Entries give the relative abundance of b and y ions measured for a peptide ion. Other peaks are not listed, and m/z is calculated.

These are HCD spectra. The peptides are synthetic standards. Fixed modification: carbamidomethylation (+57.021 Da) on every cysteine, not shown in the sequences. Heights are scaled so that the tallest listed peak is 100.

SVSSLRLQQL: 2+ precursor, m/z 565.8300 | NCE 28
944.552 100 y8
187.108 32 b2
871.500 27 b8
857.520 14 y7
657.404 10 y5
260.160 9 y2
770.488 8 y6
630.357 6 b6
132.102 5 y1
274.140 5 b3
999.558 5 b9
743.441 5 b7
500.283 4 b9++
472.780 2 y8++
388.219 1 y3
361.172 1 b4

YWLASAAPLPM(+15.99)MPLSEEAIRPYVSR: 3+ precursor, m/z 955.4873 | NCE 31
350.150 100 b2
1051.542 93 y18++
463.234 33 b3
946.474 32 y16++
1087.061 26 y19++
1166.095 16 y21++
534.271 15 b4
763.377 14 b7
175.119 11 y1
1070.567 11 b10
758.910 11 y13++
621.336 10 y5
692.340 9 b6
1171.090 7 b21++
1258.156 6 y23++
973.514 5 b9
824.430 5 y14++

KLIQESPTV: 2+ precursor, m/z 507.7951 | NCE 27
699.404 100 b6
897.504 79 b8
316.187 77 y3
118.086 65 y1
355.270 35 b3
612.372 33 b5
403.219 29 y4
449.256 22 b8++
219.134 20 y2
483.329 14 b4
350.205 10 b6++
660.320 9 y6
242.186 8 b2
796.456 7 b7
398.732 6 b7++
532.261 4 y5
773.404 3 y7
306.689 2 b5++

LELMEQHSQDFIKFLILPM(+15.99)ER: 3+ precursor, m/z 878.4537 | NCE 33
243.134 100 b2
774.418 61 y6
1034.570 50 y8
548.250 49 y4
661.334 45 y5
887.502 40 y7
356.218 37 b3
1358.604 30 b11
1211.536 22 b10
1471.689 22 b12
175.119 20 y1
1162.665 19 y9
606.272 18 b10++
873.930 16 b14++
881.419 13 b7
744.360 9 b6
968.451 9 b8
1139.572 9 y18++
945.501 8 y15++
581.836 7 y9++
1096.509 7 b9
1074.051 7 y17++
1196.114 6 y19++
304.162 5 y2
487.258 4 b4
876.971 4 y14++
930.472 3 b15++

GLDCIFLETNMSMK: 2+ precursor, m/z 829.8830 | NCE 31
1100.511 100 y9
953.443 46 y8
840.359 40 y7
711.316 26 y6
1213.596 18 y10
446.170 17 b4
286.140 14 b3
365.185 13 y3
171.113 12 b2
559.254 11 b5
610.269 10 y5
496.226 8 y4
147.113 7 y1
1373.626 5 y11
278.153 4 y2
706.323 4 b6
1488.653 3 y12
819.407 2 b7

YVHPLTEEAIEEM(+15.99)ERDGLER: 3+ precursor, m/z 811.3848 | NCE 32
1016.978 100 y17++
400.198 92 b3
474.267 23 y4
911.910 15 y15++
175.119 14 y1
968.452 9 y16++
1008.454 8 b17++
1085.508 6 y18++
796.865 5 y13++
969.468 5 b8
575.761 4 y9++
745.395 4 y6
732.343 3 y12++
861.386 3 y14++
1040.505 3 b9
589.294 2 y5
373.201 1 y6++
263.139 1 b2

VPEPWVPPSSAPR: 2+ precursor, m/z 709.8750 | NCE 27
711.378 100 y7
547.293 35 y10++
708.372 22 b6
1093.579 18 y10
326.171 14 b3
609.303 13 b5
660.341 10 y12++
810.447 10 y8
197.128 8 b2
356.193 6 y7++
1222.621 6 y11
996.526 3 y9
614.326 3 y6
611.814 2 y11++
423.224 1 b4
272.172 1 y2
405.727 1 y8++
517.273 1 y5
175.119 1 y1
805.424 1 b7
430.241 1 y4
1147.578 1 b11
343.209 1 y3
1319.674 1 y12
1076.541 1 b10
498.767 1 y9++

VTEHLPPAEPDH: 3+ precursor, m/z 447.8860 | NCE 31
368.156 100 y3
762.342 49 y7
156.077 45 y1
580.309 34 b5
665.289 28 y6
381.674 22 y7++
467.225 20 b4
271.104 14 y2
568.236 13 y5
333.148 13 y6++
677.362 11 b6
339.184 8 b6++
497.199 5 y4
875.426 5 y8
184.582 4 y3++
621.791 3 y11++
201.123 3 b2
845.452 3 b8
506.746 2 y9++
290.658 2 b5++
387.711 2 b7++
536.277 2 b10++
234.116 1 b4++
571.267 1 y10++
438.217 1 y8++
1012.485 1 y9
974.494 1 b9

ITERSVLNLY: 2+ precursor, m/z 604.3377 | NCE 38
913.510 100 b8
799.467 35 b7
686.383 26 b6
182.081 20 y1
295.165 8 y2
587.315 7 b5
500.283 6 b4
1026.594 6 b9
1094.584 5 y9
993.536 3 y8
215.139 3 b2
513.801 2 b9++
457.259 1 b8++
864.494 1 y7
343.695 1 b6++
409.208 1 y3

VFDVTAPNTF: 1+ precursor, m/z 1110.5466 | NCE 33
478.230 100 y4
362.171 45 b3
549.267 17 y5
381.177 8 y3
267.134 7 y2
633.324 7 b6
247.144 6 b2
562.287 4 b5
166.086 2 y1
650.314 1 y6
945.468 1 b9
749.383 1 y7

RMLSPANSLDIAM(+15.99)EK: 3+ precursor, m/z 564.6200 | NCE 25
722.339 100 y6
656.355 37 b6
429.219 32 b8++
488.265 31 b4
494.228 27 y4
857.430 26 b8
607.312 24 y5
770.398 21 b7
835.423 21 y7
922.455 14 y8
1085.541 8 b10
423.191 8 y3
1036.498 7 y9
401.233 6 b3
385.703 6 b7++
201.120 6 b3++
543.274 5 b10++
328.681 4 b6++
418.215 4 y7++
293.163 3 b5++
602.798 3 y11++
485.761 2 b9++
147.113 2 y1
518.753 2 y9++
276.155 2 y2
970.514 2 b9
304.160 1 y5++
361.673 1 y6++
461.731 1 y8++
599.816 1 b11++
635.335 1 b12++
773.374 1 b14++
288.149 1 b2

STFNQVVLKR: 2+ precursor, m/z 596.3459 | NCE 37
856.536 100 y7
614.435 88 y5
515.366 78 y4
742.493 67 y6
175.119 64 y1
1003.605 53 y8
416.298 36 y3
189.087 28 b2
303.214 18 y2
502.306 10 y8++
428.772 9 y7++
450.198 8 b4
578.257 5 b5
336.155 4 b3
552.830 2 y9++
677.325 2 b6
371.750 2 y6++

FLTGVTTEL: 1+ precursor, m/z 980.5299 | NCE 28
518.297 100 b5
619.330 83 y6
619.345 83 b6
419.229 65 b4
463.240 50 y4
720.377 45 y7
720.393 45 b7
849.435 42 b8
362.207 39 b3
261.145 22 y2

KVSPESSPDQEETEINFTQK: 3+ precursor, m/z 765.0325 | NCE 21
750.414 100 y6
637.330 98 y5
980.505 89 y8
772.342 75 b14++
657.296 74 b12++
592.775 67 b11++
879.457 63 y7
715.362 58 b7
707.820 54 b13++
376.219 49 y3
1109.547 42 y9
828.884 39 b15++
789.868 33 y13++
315.203 32 b3
523.287 31 y4
490.756 26 y8++
959.439 26 b17++
628.330 24 b6
927.442 23 b9
528.254 21 b10++
1184.543 20 b11
1055.500 19 b10
147.113 18 y1
885.905 17 b16++
1238.590 16 y10
833.384 15 y14++
275.171 15 y2
541.298 15 b5
1313.586 14 b12
989.947 13 y17++
555.277 11 y9++
876.900 10 y15++
1009.963 10 b18++
683.828 9 y11++
1073.992 8 b19++
228.171 8 b2
1033.464 6 y18++
619.799 6 y10++
1543.676 6 b14
375.711 4 y6++
464.225 4 b9++
1414.633 4 b13
440.232 3 y7++
941.421 2 y16++
406.711 1 b8++